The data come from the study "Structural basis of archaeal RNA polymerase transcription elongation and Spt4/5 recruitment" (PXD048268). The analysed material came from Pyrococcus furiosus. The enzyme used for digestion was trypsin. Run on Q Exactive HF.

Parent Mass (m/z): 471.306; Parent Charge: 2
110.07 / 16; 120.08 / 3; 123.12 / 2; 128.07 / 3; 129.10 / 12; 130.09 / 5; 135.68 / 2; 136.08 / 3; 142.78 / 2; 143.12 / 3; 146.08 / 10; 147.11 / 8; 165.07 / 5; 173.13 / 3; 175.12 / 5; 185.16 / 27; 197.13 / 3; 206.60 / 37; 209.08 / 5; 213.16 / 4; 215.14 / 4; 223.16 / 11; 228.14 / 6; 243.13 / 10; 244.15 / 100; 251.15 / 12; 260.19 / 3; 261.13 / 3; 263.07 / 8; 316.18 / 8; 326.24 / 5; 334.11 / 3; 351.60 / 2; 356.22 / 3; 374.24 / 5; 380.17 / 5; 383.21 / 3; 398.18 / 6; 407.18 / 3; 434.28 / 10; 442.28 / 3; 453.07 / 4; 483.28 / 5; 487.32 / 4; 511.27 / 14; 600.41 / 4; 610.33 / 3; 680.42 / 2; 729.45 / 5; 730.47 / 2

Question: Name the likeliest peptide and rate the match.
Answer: VLELINIK (prob. 0.99)

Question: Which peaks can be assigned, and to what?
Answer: 129.10 (y1-H2O); 130.09 (y1-NH3); 147.11 (y1); 185.16 (a2); 213.16 (b2); 260.19 (y2); 374.24 (y3); 487.32 (y4); 600.41 (y5); 729.45 (y6)

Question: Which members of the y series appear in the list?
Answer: y1, y2, y3, y4, y5 and y6.

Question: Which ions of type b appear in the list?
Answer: b2.

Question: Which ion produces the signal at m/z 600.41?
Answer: The ion at m/z 600.41 is y5, corresponding to the last 5 residues (LINIK), charge 1+.

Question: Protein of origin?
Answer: Histidine--tRNA ligase (hisS, Q8U431), residues 211 to 218.